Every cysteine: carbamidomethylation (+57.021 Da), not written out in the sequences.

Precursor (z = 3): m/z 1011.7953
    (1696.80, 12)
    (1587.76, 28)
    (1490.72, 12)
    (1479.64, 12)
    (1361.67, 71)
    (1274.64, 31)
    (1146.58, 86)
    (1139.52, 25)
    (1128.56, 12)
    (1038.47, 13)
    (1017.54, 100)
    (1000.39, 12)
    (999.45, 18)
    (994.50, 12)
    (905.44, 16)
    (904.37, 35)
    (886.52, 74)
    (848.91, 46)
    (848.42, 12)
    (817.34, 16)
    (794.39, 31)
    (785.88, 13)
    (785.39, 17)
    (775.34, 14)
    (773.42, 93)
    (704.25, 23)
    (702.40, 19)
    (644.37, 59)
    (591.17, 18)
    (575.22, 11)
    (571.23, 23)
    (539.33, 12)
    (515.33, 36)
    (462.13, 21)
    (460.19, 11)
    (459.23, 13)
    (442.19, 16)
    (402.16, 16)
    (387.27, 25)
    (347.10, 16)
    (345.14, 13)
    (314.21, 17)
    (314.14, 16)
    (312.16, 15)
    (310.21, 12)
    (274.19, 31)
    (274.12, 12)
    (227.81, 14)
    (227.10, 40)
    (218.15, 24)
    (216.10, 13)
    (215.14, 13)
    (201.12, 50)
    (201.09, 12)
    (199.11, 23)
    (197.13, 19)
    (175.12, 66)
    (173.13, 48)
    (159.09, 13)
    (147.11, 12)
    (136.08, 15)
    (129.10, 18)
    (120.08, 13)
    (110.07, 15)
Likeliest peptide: SILCGEDEIAEDNPESQEMLEEQLVR (99%)
Modifications: only the fixed ones
Share of listed intensity explained: 67%
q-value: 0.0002
Observed mass: 3032.364 Da
Residues the ladder does not order: S1-I2, C4-D7, I9-N13, M19-L20
Peak identities: {"173.13": "a2", "175.12": "y1", "199.11": "int(PE-CO)", "201.09": "int(AE)", "201.12": "b2", "216.10": "int(SQ)", "227.10": "int(PE)", "274.12": "int(LC)", "274.19": "y2", "314.14": "int(PES)", "314.21": "b3", "345.14": "int(ESQ)", "347.10": "int(CGE)", "387.27": "y3", "442.19": "int(PESQ)", "460.19": "int(LCGE)", "462.13": "int(CGED)", "515.33": "y4", "571.23": "int(PESQE)", "644.37": "y5", "773.42": "y6", "775.34": "b7", "785.39": "y13-H2O++", "785.88": "y13-NH3++", "794.39": "y13++", "904.37": "b8", "999.45": "b9-H2O", "1017.54": "y8", "1128.56": "y9-H2O", "1146.58": "y9", "1274.64": "y10", "1361.67": "y11", "1490.72": "y12", "1587.76": "y13"}

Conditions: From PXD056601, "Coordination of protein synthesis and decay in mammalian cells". Sampled organism(s): Mus musculus. Digest: trypsin. Spectra from Orbitrap Exploris 480, fragmentation method HCD.